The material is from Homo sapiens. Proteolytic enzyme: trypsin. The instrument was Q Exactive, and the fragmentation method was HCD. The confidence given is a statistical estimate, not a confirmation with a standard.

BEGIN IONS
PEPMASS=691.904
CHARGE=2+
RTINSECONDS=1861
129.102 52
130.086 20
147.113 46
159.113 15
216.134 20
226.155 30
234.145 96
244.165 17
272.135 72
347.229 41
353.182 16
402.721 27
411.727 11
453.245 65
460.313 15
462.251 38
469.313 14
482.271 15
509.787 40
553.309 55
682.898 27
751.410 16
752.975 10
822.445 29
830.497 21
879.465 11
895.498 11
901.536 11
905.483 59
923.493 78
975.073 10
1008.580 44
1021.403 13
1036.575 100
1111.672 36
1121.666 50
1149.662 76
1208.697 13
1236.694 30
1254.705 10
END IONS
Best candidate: RDPIAPTATLLSK (99%)
Calculated monoisotopic mass: 1381.7929 Da
Explained intensity: 89%
From protein: Nascent polypeptide-associated complex subunit alpha, muscle-specific form (NACA, E9PAV3)
Neutral mass: 1381.793 Da
Matched peaks: y1-H2O (129.10); y1-NH3 (130.09); y1 (147.11); y2-H2O (216.13); y2 (234.15); b2 (272.14); y3 (347.23); b8-H2O^2 (402.72); b8^2 (411.73); b9-H2O^2 (453.25); y4 (460.31); b9^2 (462.25); b4 (482.27); b10-H2O^2 (509.79); b5 (553.31); prec-H2O^2 (682.90); b7 (751.41); b8 (822.45); y8 (830.50); a9 (895.50); y9 (901.54); b9-H2O (905.48); b9 (923.49); a10 (1008.58); b10 (1036.58); y11 (1111.67); a11 (1121.67); b11 (1149.66); y12-H2O (1208.70); b12 (1236.69)